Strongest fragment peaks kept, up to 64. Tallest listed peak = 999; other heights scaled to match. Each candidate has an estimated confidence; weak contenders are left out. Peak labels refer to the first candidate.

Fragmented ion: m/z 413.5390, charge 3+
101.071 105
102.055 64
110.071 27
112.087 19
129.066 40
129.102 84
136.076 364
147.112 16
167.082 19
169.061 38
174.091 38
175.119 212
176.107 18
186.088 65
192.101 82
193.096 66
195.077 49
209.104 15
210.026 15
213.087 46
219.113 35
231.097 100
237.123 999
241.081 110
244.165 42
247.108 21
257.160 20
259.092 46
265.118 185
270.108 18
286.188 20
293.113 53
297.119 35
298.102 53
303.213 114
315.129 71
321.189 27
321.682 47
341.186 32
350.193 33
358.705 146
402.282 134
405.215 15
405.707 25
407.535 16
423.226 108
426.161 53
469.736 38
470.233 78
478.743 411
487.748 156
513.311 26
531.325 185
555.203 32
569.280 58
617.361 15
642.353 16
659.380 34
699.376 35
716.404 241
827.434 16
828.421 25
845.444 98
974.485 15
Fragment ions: y1 +R (175.119); y2 +K (303.213); y3 +V (402.282); y4 +E (531.325); y5 +Q (659.380); y6 +G (716.404); y6(2+) (358.705); y7 +E (845.444); y7(2+) (423.226); y8 +E (974.485); y8(2+) (487.748); y9(2+) +Y (569.280); b2 +TY (265.118); y2-NH3 (286.188); y4-H2O (513.311); y4-H2O(2+) (257.160); y5-NH3 (642.353); y5-H2O(2+) (321.189); y5-NH3(2+) (321.682); y6-NH3 (699.376); y6-NH3(2+) (350.193); y7-H2O (827.434); y7-NH3 (828.421); y8-H2O(2+) (478.743); b2-H2O (247.108); a2 (237.123); precursor-H2O(3+) (407.535); internal GQ (186.088); internal EE-CO (231.097); internal EE-H2O (241.081); internal EE (259.092); internal YE (293.113); internal EGQ-H2O (297.119); internal EGQ (315.129); immonium Q (101.071); immonium E (102.055); immonium R-NH3 (112.087); immonium Y (136.076)
Best match: TYEEGQEVKR 99%
Elemental formula: C52H83N15O20; Monoisotopic mass: 1237.5939 Da; Error: +1.0 ppm; Explained intensity: 82%; Bonds covered: 9 of 9; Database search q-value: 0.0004; Species: Burkholderia thailandensis; Precursor neutral mass: 1237.595 Da

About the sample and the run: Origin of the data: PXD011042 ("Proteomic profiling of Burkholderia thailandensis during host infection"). Organisms in this study: Homo sapiens and Burkholderia thailandensis. The proteins were cleaved with trypsin. Instrument for these spectra: Q Exactive.